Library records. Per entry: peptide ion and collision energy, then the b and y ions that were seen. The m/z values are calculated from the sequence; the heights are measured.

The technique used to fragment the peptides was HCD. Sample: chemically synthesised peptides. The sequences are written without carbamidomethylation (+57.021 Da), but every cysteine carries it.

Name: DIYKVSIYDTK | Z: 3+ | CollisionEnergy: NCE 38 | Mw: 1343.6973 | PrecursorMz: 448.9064
m/z 147.113 I 39 y1
m/z 229.118 I 15 b2
m/z 248.160 I 100 y2
m/z 363.187 I 35 y3
m/z 392.182 I 10 b3
m/z 477.269 I 3 y8^2+
m/z 526.251 I 47 y4
m/z 619.345 I 6 b5
m/z 639.335 I 9 y5
m/z 706.377 I 10 b6
m/z 726.367 I 29 y6
m/z 825.435 I 28 y7
m/z 953.530 I 4 y8
//

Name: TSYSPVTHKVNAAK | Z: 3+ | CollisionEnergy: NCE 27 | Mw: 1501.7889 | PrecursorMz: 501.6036
m/z 147.113 I 3 y1
m/z 189.087 I 26 b2
m/z 352.150 I 1 b3
m/z 403.230 I 1 y4
m/z 434.754 I 2 y8^2+
m/z 501.256 I 15 b9^2+
m/z 532.814 I 46 y10^2+
m/z 576.330 I 49 y11^2+
m/z 630.393 I 3 y6
m/z 657.862 I 100 y12^2+
m/z 701.378 I 33 y13^2+
m/z 767.452 I 3 y7
m/z 868.500 I 4 y8
m/z 1064.621 I 3 y10
//

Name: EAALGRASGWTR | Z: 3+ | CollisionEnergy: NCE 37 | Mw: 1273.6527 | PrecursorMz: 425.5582
m/z 175.119 I 33 y1
m/z 201.087 I 5 b2
m/z 276.167 I 8 y2
m/z 417.222 I 4 y7^2+
m/z 445.733 I 100 y8^2+
m/z 462.246 I 4 y3
m/z 502.275 I 54 y9^2+
m/z 519.267 I 14 y4
m/z 537.794 I 39 y10^2+
m/z 573.312 I 8 y11^2+
m/z 606.299 I 19 y5
m/z 677.337 I 28 y6
//

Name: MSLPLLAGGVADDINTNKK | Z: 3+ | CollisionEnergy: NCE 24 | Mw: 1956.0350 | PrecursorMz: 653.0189
m/z 219.080 I 7 b2
m/z 332.164 I 4 b3
m/z 587.807 I 1 y11^2+
m/z 616.318 I 7 y12^2+
m/z 651.836 I 12 y13^2+
m/z 708.378 I 11 y14^2+
m/z 764.920 I 6 y15^2+
m/z 813.446 I 100 y16^2+
m/z 869.989 I 10 y17^2+
m/z 913.505 I 15 y18^2+
m/z 947.479 I 2 y8
m/z 1018.516 I 3 y9
m/z 1117.585 I 2 y10
m/z 1231.628 I 2 y12
m/z 1302.665 I 2 y13
//

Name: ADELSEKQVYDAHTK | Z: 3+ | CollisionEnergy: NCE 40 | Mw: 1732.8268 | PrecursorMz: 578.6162
m/z 147.113 I 11 y1
m/z 187.071 I 100 b2
m/z 248.160 I 36 y2
m/z 316.114 I 36 b3
m/z 367.677 I 2 y6^2+
m/z 385.219 I 36 y3
m/z 456.257 I 46 y4
m/z 545.288 I 10 y9^2+
m/z 571.283 I 34 y5
m/z 653.325 I 8 y11^2+
m/z 709.867 I 3 y12^2+
m/z 734.347 I 53 y6
m/z 833.415 I 34 y7
m/z 901.426 I 14 b8
m/z 961.474 I 16 y8
m/z 1089.569 I 7 y9
//

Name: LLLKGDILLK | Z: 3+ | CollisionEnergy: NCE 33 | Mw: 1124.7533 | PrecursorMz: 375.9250
m/z 147.113 I 93 y1
m/z 227.175 I 35 b2
m/z 260.197 I 59 y2
m/z 373.281 I 35 y3
m/z 393.758 I 27 y7^2+
m/z 450.300 I 15 y8^2+
m/z 486.365 I 37 y4
m/z 601.392 I 17 y5
m/z 640.403 I 39 b6
m/z 658.413 I 100 y6
m/z 753.487 I 9 b7
m/z 786.508 I 53 y7
m/z 899.592 I 9 y8
//